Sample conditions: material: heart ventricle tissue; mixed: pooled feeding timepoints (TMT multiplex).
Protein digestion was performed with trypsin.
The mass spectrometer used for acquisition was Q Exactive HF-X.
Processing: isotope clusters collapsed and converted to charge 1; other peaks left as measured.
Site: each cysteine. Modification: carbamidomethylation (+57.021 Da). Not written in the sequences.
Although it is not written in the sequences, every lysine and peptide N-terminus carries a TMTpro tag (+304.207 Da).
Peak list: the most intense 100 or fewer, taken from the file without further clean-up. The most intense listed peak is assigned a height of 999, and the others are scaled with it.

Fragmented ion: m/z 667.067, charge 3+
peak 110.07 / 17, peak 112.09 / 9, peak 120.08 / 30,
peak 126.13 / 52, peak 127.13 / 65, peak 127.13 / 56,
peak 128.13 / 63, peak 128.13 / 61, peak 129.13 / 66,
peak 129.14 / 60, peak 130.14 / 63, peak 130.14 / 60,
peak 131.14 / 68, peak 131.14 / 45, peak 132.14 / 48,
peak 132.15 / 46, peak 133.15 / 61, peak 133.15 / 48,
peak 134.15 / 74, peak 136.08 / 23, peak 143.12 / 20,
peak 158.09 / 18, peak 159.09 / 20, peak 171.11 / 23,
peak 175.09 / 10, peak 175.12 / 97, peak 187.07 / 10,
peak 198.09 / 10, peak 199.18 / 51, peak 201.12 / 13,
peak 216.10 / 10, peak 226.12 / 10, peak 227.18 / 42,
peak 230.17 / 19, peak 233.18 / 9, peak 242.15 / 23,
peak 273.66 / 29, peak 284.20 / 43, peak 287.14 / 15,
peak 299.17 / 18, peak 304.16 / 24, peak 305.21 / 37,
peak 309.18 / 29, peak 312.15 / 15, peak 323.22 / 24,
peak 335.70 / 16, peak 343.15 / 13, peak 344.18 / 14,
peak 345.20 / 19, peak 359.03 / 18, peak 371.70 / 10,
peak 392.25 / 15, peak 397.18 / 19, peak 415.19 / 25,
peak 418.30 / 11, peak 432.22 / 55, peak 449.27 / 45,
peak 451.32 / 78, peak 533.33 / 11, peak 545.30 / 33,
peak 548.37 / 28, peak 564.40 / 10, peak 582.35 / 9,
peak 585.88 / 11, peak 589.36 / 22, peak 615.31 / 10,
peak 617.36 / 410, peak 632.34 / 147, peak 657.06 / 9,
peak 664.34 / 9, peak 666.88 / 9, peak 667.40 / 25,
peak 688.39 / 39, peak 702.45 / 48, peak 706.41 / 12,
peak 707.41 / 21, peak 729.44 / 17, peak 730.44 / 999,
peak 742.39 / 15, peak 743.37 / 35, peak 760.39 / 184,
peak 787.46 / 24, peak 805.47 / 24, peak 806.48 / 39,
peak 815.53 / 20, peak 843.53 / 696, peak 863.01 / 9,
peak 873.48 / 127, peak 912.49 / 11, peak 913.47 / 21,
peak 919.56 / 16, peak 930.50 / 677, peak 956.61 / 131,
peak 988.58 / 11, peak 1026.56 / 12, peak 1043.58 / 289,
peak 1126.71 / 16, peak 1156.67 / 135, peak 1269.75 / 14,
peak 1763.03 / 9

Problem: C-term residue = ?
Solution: Arginine, symbol R.

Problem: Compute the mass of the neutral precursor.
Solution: 1998.179 Da, from (m/z − 1.00728) × 3.

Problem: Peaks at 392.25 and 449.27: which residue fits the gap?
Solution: Spacing 57.02 -> glycine (G), residue mass 57.02.

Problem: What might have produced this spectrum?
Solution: SGPALIILGIQSLQER (0.99)

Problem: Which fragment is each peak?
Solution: 112.09 is imm(R-NH3) | 126.13 is reporter | 127.13 is reporter | 127.13 is reporter | 128.13 is reporter | 128.13 is reporter | 129.13 is reporter | 129.14 is reporter | 130.14 is reporter | 130.14 is reporter | 131.14 is reporter | 131.14 is reporter | 132.14 is reporter | 132.15 is reporter | 133.15 is reporter | 133.15 is reporter | 134.15 is reporter | 143.12 is int(LG-CO) | 158.09 is y1-NH3 | 171.11 is int(LG) | 175.12 is y1 | 198.09 is int(QS-H2O) | 199.18 is int(LI-CO) | 201.12 is int(SL) | 216.10 is int(QS) | 226.12 is int(GPA) | 227.18 is int(LI) | 242.15 is int(IQ) | 284.20 is int(ILG) | 287.14 is y2-NH3 | 299.17 is int(GIQ) | 304.16 is y2 | 305.21 is intact tag | 371.70 is y6-H2O(2+) | 392.25 is b1 | 415.19 is y3-NH3 | 432.22 is y3 | 449.27 is b2 | 545.30 is y4 | 589.36 is a4 | 615.31 is y5-NH3 | 617.36 is b4 | 632.34 is y5 | 702.45 is a5 | 730.44 is b5 | 742.39 is y6-H2O | 743.37 is y6-NH3 | 760.39 is y6 | 815.53 is a6 | 843.53 is b6 | 873.48 is y7 | 912.49 is y8-H2O | 913.47 is y8-NH3 | 930.50 is y8 | 956.61 is b7 | 1026.56 is y9-NH3 | 1043.58 is y9 | 1126.71 is b9 | 1156.67 is y10 | 1269.75 is y11